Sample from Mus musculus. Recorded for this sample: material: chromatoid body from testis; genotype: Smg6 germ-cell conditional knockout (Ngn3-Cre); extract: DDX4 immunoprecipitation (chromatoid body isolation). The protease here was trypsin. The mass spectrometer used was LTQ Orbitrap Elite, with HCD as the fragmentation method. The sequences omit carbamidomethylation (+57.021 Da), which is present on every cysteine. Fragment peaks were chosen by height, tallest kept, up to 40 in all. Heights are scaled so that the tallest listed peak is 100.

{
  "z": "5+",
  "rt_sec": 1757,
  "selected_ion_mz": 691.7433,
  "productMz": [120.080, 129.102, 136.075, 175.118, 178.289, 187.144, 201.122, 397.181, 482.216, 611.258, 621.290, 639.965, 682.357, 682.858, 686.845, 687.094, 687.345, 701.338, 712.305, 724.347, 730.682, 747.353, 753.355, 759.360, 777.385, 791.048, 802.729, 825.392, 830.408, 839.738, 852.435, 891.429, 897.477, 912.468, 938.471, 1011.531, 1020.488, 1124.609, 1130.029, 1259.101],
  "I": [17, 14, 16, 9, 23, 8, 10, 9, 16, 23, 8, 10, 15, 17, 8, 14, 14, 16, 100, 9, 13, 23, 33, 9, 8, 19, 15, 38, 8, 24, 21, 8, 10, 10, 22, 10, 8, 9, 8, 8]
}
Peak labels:
175.118  y1
482.216  y3
611.258  y4
712.305  y5
825.392  y6
938.471  y7
777.385  y20 3+
397.181  b4
639.965  b17 3+
701.338  b19 3+
759.360  b21 3+
1259.101  b23 2+
839.738  b23 3+
1130.029  b21-NH3 2+
201.122  int. SL
120.080  immonium F
Peptide call: STHAVELACRDPSQVEHLASSLQLITECFR
Confidence: probable
Other candidates: nothing close
Elemental formula: C146H236N44O49S2; Backbone bonds with an ion: 11 of 29; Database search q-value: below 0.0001; Species: Mus musculus; Observed mass: 3453.680 Da; Order not shown by the fragments: S1-A4, V5-R10, D11-H17, L18-A19, L22-Q23, C28-F29